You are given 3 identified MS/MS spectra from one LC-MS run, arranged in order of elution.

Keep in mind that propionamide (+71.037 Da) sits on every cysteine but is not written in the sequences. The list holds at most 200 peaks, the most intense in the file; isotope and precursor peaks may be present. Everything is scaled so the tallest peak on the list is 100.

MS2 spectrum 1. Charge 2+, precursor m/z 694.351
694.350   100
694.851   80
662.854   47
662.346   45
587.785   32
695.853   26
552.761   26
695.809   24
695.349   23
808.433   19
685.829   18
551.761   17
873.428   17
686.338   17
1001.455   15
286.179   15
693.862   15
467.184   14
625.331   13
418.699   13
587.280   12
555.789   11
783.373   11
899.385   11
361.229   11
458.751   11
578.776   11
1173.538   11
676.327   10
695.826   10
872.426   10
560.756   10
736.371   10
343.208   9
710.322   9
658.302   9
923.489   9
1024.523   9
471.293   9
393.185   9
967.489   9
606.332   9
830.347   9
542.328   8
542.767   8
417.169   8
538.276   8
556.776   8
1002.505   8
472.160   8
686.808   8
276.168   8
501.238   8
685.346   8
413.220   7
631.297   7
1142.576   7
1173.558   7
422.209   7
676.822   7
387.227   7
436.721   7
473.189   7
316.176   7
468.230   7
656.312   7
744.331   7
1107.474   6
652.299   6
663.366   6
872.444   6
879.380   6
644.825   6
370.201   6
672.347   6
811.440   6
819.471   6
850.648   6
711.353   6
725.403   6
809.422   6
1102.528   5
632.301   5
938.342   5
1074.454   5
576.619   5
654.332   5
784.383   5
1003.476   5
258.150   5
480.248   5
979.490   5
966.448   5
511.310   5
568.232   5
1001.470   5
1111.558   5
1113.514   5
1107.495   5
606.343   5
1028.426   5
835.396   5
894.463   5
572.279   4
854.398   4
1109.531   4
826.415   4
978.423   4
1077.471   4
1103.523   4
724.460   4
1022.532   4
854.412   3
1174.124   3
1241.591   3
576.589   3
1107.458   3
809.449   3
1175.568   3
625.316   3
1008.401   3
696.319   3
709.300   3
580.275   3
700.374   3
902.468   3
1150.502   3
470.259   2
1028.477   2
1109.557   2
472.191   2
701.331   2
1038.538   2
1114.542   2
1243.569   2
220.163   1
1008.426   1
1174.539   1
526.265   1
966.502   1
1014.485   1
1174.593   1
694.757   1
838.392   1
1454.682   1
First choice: TLATEHEALM[Oxidation]QK (prob. 0.99)
Calculated mass: 1386.6813 Da
Intensity explained: 38%
Bond coverage: 8 of 11
Peak assignments: 422.209: y3, 606.332: y5, 872.426: y7, 436.721: y7(2+), 1001.470: y8, 501.238: y8(2+), 1102.528: y9, 551.761: y9(2+), 1173.558: y10, 587.280: y10(2+), 286.179: b3, 387.227: b4, 966.502: b9, 1113.514: b10, 1241.591: b11, 258.150: y2-NH3, 471.293: y4-CH4SO, 542.328: y5-CH4SO, 808.433: y7-CH4SO, 854.412: y7-H2O, 542.767: y9-H2O(2+), 1109.557: y10-CH4SO, 578.776: y10-NH3(2+), 835.396: b8-H2O, 662.346: precursor-CH4SO(2+), 685.346: precursor-H2O(2+), 685.829: precursor-NH3(2+), 694.350: precursor(2+), 694.851: precursor(2+) M+1, 695.349: precursor(2+) M+2, 695.853: precursor(2+) M+3, 1103.523: y9 M+1

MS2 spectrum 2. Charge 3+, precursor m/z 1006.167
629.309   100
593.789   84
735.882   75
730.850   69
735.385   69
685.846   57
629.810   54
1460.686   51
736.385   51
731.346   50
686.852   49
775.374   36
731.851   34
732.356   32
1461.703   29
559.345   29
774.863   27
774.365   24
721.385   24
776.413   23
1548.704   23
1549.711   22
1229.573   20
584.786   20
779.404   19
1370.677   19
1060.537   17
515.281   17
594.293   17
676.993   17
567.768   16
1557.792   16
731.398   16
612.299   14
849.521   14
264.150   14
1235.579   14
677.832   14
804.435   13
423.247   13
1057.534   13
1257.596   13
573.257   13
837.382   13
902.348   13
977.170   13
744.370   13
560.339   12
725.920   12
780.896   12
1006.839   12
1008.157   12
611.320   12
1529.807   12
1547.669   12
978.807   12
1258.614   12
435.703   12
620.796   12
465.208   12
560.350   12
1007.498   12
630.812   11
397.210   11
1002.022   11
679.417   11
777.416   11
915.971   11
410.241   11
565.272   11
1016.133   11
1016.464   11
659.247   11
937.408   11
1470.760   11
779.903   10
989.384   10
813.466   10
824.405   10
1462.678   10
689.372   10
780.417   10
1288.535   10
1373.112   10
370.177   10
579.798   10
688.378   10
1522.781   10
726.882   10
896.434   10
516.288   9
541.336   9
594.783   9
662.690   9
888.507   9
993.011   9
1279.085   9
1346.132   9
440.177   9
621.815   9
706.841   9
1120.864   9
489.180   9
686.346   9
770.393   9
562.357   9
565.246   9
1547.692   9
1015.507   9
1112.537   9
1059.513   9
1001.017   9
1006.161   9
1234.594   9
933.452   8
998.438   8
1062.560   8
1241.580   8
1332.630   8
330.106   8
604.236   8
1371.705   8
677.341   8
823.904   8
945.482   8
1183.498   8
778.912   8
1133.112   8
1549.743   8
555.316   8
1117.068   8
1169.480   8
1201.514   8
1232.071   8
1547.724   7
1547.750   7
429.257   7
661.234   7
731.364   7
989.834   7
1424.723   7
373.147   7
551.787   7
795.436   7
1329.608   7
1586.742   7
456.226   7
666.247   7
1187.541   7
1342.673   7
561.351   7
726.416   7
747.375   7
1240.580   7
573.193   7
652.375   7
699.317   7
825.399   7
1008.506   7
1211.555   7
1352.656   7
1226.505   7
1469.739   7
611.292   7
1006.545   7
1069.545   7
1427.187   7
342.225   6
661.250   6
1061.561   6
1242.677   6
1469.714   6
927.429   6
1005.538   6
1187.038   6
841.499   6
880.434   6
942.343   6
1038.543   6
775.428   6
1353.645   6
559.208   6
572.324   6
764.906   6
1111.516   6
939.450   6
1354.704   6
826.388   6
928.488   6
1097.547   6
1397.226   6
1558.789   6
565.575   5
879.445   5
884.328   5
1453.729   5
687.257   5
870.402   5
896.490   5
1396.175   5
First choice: QVSVTNDGSQLGALVSPECGDLSEPTTLK (prob. 0.90)
Calculated mass: 3015.4707 Da
Intensity explained: 23%
Bond coverage: 13 of 28
Peak assignments: 559.345: y5, 688.378: y6, 775.428: y7, 888.507: y8, 1060.537: y10, 1234.594: y11, 1460.686: y13, 730.850: y13(2+), 1547.724: y14, 774.365: y14(2+), 823.904: y15(2+), 880.434: y16(2+), 915.971: y17(2+), 1001.017: y19(2+), 515.281: b5, 1257.596: b13, 1370.677: b14, 1469.739: b15, 541.336: y5-H2O, 1342.673: y26-H2O(2+), 397.210: b4-NH3, 611.320: b6-H2O, 612.299: b6-NH3, 870.402: b9-H2O, 998.438: b10-H2O, 1111.516: b11-H2O, 1112.537: b11-NH3, 1240.580: b13-NH3, 1352.656: b14-H2O, 1006.161: precursor(3+), 573.193: internal-PECGD, 516.288: b5 M+1, 560.350: y5 M+1, 561.351: y5 M+2, 731.346: y13(2+) M+1, 731.851: y13(2+) M+2, 732.356: y13(2+) M+3, 774.863: y14(2+) M+1, 824.405: y15(2+) M+1, 1241.580: b13-NH3 M+1

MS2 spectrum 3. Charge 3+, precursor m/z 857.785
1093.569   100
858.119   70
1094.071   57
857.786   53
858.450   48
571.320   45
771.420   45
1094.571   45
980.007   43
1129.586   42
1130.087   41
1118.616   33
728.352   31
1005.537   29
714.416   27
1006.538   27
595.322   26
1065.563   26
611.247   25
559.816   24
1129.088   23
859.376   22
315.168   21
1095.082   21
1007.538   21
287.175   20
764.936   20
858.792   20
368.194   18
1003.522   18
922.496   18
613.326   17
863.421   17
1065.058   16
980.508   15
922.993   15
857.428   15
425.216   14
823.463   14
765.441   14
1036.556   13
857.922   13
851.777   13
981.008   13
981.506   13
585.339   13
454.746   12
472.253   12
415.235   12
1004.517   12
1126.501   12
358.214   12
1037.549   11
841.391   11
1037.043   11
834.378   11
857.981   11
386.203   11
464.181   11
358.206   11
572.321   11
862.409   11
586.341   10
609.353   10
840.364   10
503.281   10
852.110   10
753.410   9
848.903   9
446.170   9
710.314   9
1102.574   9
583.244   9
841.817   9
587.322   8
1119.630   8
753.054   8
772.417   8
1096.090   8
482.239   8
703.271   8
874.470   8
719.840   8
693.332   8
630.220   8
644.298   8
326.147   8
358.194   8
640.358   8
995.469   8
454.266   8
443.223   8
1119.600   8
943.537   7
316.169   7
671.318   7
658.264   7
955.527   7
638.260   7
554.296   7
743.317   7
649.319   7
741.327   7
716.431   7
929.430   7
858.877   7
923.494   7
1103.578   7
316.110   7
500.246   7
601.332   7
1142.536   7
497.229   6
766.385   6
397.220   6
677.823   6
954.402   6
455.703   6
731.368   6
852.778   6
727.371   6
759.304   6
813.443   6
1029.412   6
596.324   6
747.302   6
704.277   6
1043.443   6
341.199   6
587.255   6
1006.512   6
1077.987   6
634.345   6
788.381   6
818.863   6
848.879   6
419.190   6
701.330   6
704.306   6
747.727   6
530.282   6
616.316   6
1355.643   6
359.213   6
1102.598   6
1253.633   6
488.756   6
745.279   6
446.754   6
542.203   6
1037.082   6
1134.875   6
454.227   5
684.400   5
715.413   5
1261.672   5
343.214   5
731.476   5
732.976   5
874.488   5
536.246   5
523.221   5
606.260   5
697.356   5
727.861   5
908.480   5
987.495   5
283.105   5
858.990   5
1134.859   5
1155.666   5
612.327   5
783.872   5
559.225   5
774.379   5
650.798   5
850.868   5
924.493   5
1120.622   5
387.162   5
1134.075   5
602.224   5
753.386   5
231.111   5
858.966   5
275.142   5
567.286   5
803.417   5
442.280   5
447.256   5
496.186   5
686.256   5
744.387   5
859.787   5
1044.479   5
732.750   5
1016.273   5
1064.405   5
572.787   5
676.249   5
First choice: GSGLAGGLDEADTPLVLPHPELEVGK (prob. 0.99)
Calculated mass: 2570.3228 Da
Intensity explained: 54%
Bond coverage: 13 of 25
Peak assignments: 771.420: y7, 908.480: y8, 454.746: y8(2+), 1005.537: y9, 503.281: y9(2+), 1118.616: y10, 559.816: y10(2+), 609.353: y11(2+), 714.416: y13(2+), 764.936: y14(2+), 922.496: y17(2+), 980.007: y18(2+), 1036.556: y19(2+), 1065.058: y20(2+), 1093.569: y21(2+), 1129.088: y22(2+), 315.168: b4, 386.203: b5, 443.223: b6, 500.246: b7, 613.326: b8, 728.352: b9, 1043.443: b12, 753.410: y7-H2O, 813.443: y15-H2O(2+), 368.194: b5-H2O, 425.216: b6-H2O, 482.239: b7-H2O, 595.322: b8-H2O, 1126.501: b13-H2O, 358.206: a5, 472.253: a7, 585.339: a8, 851.777: precursor-H2O(3+), 857.786: precursor(3+), 316.169: b4 M+1, 586.341: a8 M+1, 596.324: b8-H2O M+1, 765.441: y14(2+) M+1, 772.417: y7 M+1, 852.110: precursor-H2O(3+) M+1, 858.119: precursor(3+) M+1, 858.450: precursor(3+) M+2, 858.792: precursor(3+) M+3, 922.993: y17(2+) M+1, 923.494: y17(2+) M+2, 980.508: y18(2+) M+1, 981.008: y18(2+) M+2, 981.506: y18(2+) M+3, 1006.538: y9 M+1, 1007.538: y9 M+2, 1065.563: y20(2+) M+1, 1094.071: y21(2+) M+1, 1094.571: y21(2+) M+2, 1095.082: y21(2+) M+3, 1129.586: y22(2+) M+1, 1130.087: y22(2+) M+2

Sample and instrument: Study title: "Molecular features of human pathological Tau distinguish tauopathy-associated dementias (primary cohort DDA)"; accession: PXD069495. The sample material stems from Homo sapiens. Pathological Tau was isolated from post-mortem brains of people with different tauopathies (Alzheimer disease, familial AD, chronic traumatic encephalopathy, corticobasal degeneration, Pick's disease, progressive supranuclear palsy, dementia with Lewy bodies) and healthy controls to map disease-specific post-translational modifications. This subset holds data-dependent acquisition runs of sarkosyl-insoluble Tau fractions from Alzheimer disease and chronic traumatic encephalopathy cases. The sample: material: cerebral cortex; clinical group: chronic traumatic encephalopathy; extract: sarkosyl-insoluble fraction. The proteins underwent trypsin digestion. Data were collected on timsTOF Pro.